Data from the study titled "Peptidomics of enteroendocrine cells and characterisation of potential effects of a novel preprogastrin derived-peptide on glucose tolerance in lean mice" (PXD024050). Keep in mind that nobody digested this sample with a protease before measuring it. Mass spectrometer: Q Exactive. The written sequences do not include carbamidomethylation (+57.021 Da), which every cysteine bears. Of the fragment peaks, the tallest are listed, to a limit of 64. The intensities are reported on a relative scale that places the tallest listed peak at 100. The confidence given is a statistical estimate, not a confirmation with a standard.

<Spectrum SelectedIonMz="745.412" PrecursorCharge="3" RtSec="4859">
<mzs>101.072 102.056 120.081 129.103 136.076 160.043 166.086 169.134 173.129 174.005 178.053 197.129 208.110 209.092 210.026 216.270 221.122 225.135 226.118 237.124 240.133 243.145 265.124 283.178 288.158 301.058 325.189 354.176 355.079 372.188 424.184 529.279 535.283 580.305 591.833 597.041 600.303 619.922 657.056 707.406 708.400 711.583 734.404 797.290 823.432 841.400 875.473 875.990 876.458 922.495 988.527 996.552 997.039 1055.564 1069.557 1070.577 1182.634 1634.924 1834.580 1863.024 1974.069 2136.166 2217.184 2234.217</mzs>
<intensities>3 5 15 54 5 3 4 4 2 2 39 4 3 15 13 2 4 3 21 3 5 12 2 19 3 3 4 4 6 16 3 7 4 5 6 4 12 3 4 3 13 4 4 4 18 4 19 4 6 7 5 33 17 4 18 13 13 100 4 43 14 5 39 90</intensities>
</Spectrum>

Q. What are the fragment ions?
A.
immonium Q	101.072
immonium E	102.056
immonium F	120.081
immonium Y	136.076
int(PV-CO)	169.134
int(PV)	197.129
b2-H2O	225.135
b2-NH3	226.118
b2	243.145
int(PVQ)	325.189
b3-H2O	354.176
b3	372.188
y8++	535.283
y4	580.305
y9++	591.833
b5	600.303
y5	708.400
y6	823.432
y14++	875.473
b15-NH3++	875.990
y7	922.495
y16++	996.552
y8	1069.557
y9	1182.634
y13	1634.924
y15	1863.024
y16-H2O	1974.069
precursor	2234.217

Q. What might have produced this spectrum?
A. NKELDPVQKLFVDKIREY (confident, 99%)

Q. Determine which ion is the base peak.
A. The signal at m/z 1634.924 is annotated y13: the last 13 residues (PVQKLFVDKIREY), charge 1+.

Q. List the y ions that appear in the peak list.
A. y4, y5, y6, y7, y8, y9, y13, y14, y15 and y16.

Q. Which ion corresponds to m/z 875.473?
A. m/z 875.473 = y14++; the last 14 residues (DPVQKLFVDKIREY), charge 2+.